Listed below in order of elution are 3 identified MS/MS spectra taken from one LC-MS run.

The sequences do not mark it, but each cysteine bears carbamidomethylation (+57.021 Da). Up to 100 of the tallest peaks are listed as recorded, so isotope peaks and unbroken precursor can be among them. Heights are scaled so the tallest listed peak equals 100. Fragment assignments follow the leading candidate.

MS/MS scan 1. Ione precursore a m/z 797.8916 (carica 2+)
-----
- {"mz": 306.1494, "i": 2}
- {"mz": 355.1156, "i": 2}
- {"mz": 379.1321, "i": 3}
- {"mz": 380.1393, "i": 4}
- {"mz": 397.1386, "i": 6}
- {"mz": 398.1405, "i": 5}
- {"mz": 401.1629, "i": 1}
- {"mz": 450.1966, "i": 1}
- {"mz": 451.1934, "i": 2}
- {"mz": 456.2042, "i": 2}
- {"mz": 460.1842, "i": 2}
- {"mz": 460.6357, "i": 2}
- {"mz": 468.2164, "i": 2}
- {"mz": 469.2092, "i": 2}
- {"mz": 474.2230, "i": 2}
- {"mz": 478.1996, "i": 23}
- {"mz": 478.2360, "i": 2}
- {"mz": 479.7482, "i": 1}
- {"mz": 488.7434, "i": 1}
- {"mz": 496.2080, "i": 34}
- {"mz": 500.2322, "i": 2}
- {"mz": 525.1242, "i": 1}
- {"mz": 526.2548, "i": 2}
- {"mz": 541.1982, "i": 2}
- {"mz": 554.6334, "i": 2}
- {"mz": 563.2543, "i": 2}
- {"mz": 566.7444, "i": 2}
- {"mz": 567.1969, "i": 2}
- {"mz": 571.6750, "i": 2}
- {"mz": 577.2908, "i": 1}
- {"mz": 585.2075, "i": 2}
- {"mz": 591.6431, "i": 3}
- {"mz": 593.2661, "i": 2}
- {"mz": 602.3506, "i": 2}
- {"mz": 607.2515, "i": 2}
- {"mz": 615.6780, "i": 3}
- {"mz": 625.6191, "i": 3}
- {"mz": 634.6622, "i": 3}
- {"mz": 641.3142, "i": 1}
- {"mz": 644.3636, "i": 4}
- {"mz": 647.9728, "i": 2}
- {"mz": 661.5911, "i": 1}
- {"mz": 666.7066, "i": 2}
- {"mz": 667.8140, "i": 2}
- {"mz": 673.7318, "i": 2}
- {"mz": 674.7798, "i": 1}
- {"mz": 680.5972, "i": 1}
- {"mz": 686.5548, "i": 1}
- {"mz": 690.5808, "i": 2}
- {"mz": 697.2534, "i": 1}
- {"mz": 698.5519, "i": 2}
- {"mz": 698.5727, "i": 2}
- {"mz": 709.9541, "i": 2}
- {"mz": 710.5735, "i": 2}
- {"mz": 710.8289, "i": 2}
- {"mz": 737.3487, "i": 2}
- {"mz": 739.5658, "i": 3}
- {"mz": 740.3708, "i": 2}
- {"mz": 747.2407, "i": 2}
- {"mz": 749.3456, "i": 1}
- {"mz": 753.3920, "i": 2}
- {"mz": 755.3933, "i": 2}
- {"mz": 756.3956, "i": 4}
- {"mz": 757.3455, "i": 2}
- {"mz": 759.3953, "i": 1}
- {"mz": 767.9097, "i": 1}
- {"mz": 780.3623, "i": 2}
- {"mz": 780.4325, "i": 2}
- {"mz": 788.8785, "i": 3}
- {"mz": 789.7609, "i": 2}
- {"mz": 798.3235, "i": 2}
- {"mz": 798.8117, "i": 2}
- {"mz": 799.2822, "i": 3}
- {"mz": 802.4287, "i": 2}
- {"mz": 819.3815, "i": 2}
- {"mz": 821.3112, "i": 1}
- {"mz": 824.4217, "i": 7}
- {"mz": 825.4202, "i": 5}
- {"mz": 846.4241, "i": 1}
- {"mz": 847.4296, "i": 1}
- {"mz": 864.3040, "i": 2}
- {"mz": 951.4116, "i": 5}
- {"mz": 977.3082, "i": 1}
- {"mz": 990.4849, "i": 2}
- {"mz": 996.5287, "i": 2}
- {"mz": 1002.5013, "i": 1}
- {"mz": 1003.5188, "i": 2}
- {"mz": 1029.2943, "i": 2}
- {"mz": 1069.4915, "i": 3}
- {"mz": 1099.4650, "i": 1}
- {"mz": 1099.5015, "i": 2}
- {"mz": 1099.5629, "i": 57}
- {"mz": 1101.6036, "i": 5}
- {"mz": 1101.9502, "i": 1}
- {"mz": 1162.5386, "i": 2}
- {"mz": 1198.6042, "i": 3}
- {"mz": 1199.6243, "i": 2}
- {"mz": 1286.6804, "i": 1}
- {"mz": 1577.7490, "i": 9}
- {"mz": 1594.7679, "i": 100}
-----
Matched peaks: b4-H2O = 379.1321 | b4 = 397.1386 | internal SDTP = 401.1629 | internal PGVSD = 456.2042 | a5 = 468.2164 | b5-H2O = 478.1996 | b5 = 496.2080 | b6 = 593.2661 | y6 = 644.3636 | b15^2 = 710.8289 | y15^2 = 740.3708 | b8 = 749.3456 | y7 = 759.3953 | precursor-H2O^2 = 788.8785 | y8 = 846.4241 | y8 13C = 847.4296 | b10 = 951.4116 | y10 = 1002.5013 | y11 = 1099.5629 | precursor = 1594.7679
Assignment: DGHSVPGVSDTPTGLR (good)
Matched intensity: 59%
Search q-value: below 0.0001
Protein match: Wee1-like protein kinase (WEE2, A0AAA9TMY2)
Location: 528-543
Observed mass: 1593.769 Da

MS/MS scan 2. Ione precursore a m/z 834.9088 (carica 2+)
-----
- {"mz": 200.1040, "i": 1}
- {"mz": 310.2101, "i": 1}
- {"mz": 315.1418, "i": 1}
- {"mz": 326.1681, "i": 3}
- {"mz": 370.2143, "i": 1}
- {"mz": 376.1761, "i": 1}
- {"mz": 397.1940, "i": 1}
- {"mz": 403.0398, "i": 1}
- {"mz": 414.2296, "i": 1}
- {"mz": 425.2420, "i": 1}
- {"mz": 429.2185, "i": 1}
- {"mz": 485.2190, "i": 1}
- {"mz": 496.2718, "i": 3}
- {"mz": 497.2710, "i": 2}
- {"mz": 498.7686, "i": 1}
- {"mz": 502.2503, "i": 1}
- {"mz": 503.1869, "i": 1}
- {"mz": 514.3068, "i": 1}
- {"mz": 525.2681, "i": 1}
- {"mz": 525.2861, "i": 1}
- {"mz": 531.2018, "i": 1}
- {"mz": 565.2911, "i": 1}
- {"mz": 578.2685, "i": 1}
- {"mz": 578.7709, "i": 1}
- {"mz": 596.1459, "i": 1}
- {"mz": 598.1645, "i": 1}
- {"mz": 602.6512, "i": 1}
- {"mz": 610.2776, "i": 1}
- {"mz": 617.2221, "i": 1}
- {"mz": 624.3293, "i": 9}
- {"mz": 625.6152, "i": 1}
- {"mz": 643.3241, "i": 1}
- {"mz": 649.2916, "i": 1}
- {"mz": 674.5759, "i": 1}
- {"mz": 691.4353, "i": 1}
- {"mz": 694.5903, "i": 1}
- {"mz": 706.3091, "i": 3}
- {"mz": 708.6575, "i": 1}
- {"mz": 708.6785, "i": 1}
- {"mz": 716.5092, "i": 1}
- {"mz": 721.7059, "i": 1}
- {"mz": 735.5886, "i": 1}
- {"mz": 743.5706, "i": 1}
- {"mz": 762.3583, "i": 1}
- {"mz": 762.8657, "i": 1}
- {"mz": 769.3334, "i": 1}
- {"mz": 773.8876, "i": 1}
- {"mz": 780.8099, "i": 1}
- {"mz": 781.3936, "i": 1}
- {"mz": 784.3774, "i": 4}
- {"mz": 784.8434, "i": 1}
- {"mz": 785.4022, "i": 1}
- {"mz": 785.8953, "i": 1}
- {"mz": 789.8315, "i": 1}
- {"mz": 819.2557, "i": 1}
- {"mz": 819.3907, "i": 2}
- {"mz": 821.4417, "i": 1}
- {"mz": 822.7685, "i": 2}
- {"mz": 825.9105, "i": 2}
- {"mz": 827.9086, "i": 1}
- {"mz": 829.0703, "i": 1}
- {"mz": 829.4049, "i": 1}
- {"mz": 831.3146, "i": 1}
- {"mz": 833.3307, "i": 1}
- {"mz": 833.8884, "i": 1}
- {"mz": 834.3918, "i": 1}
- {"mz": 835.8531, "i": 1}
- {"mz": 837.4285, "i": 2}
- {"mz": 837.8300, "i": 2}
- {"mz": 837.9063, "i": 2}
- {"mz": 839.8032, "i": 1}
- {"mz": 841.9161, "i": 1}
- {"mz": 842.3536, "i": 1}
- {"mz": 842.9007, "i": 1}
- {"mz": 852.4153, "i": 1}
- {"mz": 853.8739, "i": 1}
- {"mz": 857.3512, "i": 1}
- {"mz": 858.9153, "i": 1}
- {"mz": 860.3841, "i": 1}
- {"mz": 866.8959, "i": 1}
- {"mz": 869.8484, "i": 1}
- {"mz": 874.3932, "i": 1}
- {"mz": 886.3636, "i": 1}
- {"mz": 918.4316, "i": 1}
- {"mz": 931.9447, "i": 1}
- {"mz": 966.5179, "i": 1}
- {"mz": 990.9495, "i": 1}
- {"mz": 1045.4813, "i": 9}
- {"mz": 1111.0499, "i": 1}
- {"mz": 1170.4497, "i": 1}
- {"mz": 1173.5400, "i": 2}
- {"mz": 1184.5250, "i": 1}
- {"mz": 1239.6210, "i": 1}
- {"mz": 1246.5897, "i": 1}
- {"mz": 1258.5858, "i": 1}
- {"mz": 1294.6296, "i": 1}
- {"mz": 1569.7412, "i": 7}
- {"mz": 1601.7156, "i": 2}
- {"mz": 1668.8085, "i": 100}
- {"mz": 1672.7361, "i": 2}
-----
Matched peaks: internal PVE = 326.1681 | y4 = 376.1761 | b5 = 496.2718 | b5 13C = 497.2710 | y11-H2O^2 = 578.2685 | y11-H2O^2 13C = 578.7709 | b6 = 624.3293 | y6 = 649.2916 | y7 = 706.3091 | y8 = 819.3907 | y10 = 1045.4813 | y11 = 1173.5400 | y15 = 1569.7412 | precursor = 1668.8085
Assignment: VPVEAQPELGSWGDGK (good)
Matched intensity: 61%
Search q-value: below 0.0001
Protein match: Syntaxin-18 (STX18, A5PJR7)
Location: 207-222
Observed mass: 1667.803 Da

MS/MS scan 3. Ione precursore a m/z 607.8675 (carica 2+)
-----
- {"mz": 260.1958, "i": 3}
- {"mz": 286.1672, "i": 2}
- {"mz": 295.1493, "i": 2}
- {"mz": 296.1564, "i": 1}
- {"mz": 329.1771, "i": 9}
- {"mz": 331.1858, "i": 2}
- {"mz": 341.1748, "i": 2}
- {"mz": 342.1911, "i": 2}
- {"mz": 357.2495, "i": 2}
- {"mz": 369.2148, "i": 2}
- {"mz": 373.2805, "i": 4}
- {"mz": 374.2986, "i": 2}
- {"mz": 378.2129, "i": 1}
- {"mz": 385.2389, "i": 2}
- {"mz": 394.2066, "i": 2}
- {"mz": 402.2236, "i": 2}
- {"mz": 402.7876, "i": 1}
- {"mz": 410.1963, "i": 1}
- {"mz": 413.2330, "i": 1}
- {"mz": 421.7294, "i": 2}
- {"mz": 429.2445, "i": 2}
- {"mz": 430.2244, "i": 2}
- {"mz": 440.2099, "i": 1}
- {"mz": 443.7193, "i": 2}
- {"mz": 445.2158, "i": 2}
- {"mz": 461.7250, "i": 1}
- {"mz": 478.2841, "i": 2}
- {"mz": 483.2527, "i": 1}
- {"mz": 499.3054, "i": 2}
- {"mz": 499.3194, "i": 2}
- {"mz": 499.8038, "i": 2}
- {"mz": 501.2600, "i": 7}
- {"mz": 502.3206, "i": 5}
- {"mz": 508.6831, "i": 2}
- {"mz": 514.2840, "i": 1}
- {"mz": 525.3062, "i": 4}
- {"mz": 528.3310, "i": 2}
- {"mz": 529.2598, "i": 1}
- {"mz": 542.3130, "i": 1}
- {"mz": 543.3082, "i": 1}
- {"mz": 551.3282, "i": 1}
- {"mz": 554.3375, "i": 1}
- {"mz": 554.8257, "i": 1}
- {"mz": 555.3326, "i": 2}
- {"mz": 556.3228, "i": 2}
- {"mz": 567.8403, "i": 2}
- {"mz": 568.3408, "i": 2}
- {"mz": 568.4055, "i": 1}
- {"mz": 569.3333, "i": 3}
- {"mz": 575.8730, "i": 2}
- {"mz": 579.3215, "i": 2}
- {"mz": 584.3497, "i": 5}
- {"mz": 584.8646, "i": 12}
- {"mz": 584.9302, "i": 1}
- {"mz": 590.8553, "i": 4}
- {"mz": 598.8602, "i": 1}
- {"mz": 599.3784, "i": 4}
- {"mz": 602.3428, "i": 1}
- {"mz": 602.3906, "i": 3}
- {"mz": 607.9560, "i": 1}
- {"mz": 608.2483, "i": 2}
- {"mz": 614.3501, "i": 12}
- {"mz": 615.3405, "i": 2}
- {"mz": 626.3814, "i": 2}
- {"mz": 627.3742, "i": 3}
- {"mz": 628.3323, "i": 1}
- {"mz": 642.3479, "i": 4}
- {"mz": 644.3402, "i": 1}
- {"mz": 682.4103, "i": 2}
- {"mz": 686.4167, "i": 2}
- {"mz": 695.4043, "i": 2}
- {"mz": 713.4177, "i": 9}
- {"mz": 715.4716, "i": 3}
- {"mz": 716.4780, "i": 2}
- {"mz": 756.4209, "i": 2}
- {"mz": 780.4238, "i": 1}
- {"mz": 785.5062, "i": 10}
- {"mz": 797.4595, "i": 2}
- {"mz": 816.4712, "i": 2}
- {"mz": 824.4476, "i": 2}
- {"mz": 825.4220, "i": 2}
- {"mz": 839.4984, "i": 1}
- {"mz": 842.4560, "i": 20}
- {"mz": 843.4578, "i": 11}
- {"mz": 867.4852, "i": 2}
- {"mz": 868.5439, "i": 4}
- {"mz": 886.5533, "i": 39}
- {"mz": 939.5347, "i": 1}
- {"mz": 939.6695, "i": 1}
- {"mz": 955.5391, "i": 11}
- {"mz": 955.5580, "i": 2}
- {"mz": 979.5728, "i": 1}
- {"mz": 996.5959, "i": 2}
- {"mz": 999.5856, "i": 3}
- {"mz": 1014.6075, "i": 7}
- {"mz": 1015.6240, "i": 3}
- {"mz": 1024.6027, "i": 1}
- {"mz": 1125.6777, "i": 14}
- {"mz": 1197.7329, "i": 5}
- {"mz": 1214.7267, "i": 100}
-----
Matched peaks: y2 = 260.1958 | y3 = 373.2805 | b7^2 = 421.7294 | internal LCR = 430.2244 | b4-H2O = 483.2527 | b4 = 501.2600 | y4 = 502.3206 | internal LCRL = 543.3082 | precursor-H2O^2 = 598.8602 | b5 = 614.3501 | b6-H2O = 695.4043 | b6 = 713.4177 | b7-H2O = 824.4476 | b7-NH3 = 825.4220 | b7 = 842.4560 | b7 13C = 843.4578 | b8 = 955.5391 | y9-H2O = 1125.6777 | precursor = 1214.7267
Assignment: ALCRLVELLK (firm)
Matched intensity: 48%
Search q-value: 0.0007
Protein match: WASH complex subunit 4 (WASHC4, A0A3Q1MJ20)
Location: 476-485
Observed mass: 1213.720 Da

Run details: Sample species: Bos taurus. Pools of 4 embryos lysed and digested with trypsin/LysC using the PreOmics iST kit; one embryo equivalent loaded on an Aurora C18 column, 120 min nanoElute gradient, timsTOF Pro PASEF DDA, spectral-count label-free quantification. Conditions of this sample: material: pool of 4 embryos; time: 4-6 cell stage. The peptides come from proteins digested with trypsin. The measurements were made on timsTOF.